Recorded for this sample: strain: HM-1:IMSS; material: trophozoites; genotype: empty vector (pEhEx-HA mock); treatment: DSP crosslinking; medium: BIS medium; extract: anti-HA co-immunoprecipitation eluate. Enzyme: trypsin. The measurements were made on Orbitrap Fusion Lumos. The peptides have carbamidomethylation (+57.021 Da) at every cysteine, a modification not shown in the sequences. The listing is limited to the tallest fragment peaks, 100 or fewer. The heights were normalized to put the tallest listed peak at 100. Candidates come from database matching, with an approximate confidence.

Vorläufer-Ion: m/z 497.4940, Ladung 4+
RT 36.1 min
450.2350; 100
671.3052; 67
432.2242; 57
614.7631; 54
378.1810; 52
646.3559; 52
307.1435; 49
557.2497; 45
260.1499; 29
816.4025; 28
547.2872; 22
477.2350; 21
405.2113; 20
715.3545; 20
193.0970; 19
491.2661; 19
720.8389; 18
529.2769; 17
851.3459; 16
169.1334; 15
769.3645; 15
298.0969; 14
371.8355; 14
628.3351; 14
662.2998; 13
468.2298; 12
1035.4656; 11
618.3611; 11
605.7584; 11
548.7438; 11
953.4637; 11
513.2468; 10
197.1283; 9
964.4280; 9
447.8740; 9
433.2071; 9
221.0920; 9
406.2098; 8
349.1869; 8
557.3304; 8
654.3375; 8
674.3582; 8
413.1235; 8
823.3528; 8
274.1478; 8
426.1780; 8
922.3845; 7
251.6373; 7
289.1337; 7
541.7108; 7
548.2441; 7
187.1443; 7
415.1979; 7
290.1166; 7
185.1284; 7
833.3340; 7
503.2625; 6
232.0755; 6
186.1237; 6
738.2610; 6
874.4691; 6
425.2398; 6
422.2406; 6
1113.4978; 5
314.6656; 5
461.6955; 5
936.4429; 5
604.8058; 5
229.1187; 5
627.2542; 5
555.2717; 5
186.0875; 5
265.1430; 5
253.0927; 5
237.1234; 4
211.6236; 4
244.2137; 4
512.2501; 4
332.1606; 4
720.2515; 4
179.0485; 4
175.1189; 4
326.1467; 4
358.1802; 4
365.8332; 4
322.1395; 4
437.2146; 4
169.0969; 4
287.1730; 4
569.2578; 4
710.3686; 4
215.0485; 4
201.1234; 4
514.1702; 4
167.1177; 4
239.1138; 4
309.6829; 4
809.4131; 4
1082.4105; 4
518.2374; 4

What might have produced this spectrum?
{"KGYTPVLDCHTSHIACK": 0.99}

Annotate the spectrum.
b2-NH3: 169.0969
int PV-CO: 169.1334
int IA: 185.1284
b2: 186.1237
int GY-CO: 193.0970
int PV: 197.1283
int LD-CO: 201.1234
int GY: 221.0920
int LD: 229.1187
int AC: 232.0755
int HT: 239.1138
b5-H2O++: 265.1430
b5++: 274.1478
y2-H2O: 289.1337
y2-NH3: 290.1166
int CH: 298.0969
y2: 307.1435
y5++: 314.6656
int GYT: 322.1395
int HTS: 326.1467
b3-NH3: 332.1606
b3: 349.1869
y6++: 358.1802
y9+++: 371.8355
y3: 378.1810
int DCH: 413.1235
a4: 422.2406
int PVLD: 425.2398
b4-H2O: 432.2242
b4-NH3: 433.2071
y11+++: 447.8740
b4: 450.2350
y8-H2O++: 468.2298
y8++: 477.2350
y4: 491.2661
y13+++: 513.2468
int DCHT: 514.1702
b5-H2O: 529.2769
b5: 547.2872
y9-H2O++: 548.2441
y9++: 557.2497
y10-H2O++: 605.7584
y10++: 614.7631
a6: 618.3611
b6: 646.3559
y11-H2O++: 662.2998
y11++: 671.3052
y6: 715.3545
y12++: 720.8389
y13++: 769.3645
y7: 816.4025
b8: 874.4691
y8-NH3: 936.4429
y8: 953.4637
y9: 1113.4978